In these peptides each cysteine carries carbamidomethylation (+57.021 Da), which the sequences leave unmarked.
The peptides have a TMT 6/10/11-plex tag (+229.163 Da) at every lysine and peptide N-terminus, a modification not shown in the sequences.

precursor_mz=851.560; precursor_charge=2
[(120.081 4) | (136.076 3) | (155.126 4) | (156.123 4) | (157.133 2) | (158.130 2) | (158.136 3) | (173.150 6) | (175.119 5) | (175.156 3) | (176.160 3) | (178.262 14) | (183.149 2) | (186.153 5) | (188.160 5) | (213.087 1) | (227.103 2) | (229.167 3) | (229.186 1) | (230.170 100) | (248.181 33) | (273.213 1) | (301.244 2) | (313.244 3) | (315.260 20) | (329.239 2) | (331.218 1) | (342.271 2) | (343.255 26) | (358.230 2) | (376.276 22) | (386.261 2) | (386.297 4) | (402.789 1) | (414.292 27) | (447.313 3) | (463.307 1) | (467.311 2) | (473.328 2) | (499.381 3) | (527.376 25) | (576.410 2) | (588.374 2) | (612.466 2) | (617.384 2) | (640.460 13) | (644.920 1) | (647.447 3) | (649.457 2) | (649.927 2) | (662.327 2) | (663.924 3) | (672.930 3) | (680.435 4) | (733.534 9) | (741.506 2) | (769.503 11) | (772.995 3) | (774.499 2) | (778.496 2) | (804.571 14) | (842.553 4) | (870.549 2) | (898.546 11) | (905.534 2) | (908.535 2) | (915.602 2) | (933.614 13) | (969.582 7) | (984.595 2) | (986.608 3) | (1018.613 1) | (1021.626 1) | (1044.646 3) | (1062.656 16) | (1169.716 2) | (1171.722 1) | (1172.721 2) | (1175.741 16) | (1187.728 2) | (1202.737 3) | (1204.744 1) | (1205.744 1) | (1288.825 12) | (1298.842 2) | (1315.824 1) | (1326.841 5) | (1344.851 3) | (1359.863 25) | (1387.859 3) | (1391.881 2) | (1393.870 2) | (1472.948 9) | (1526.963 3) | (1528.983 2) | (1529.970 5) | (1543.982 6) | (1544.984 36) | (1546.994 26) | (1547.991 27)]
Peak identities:
m/z 376.276: y1
m/z 733.534: y2
m/z 804.571: y3
m/z 933.614: y4
m/z 467.311: y4++
m/z 1062.656: y5
m/z 1175.741: y6
m/z 588.374: y6++
m/z 1288.825: y7
m/z 644.920: y7++
m/z 1359.863: y8
m/z 680.435: y8++
m/z 343.255: b1
m/z 414.292: b2
m/z 527.376: b3
m/z 640.460: b4
m/z 769.503: b5
m/z 898.546: b6
m/z 969.582: b7
m/z 1326.841: b8
m/z 663.924: b8++
m/z 915.602: y4-H2O
m/z 1044.646: y5-H2O
m/z 315.260: a1
m/z 386.297: a2
m/z 499.381: a3
m/z 612.466: a4
m/z 741.506: a5
m/z 870.549: a6
m/z 1298.842: a8
m/z 842.553: prec-H2O++
m/z 230.170: whole tag
Plausible peptides:
* IALLEEAKK | 99%
Formula: C70[13C]12H143N14[15N]3O20
Calculated monoisotopic mass: 1701.1009 Da
Bond coverage: 8 of 8
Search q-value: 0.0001

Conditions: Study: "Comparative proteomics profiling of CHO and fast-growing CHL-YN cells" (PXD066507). Source organism: Cricetulus griseus. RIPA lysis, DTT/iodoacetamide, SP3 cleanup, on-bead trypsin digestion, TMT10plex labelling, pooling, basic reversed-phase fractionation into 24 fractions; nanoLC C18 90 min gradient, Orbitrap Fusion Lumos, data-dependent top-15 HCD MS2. The sample: tmt channels: CHO-K1-IgG cells, CHL-YN-IgG cells, lung tissue (triplicates); fraction: 24. Proteins were cut into peptides with trypsin. Fragmentation was carried out by HCD, with Orbitrap Fusion Lumos as the instrument.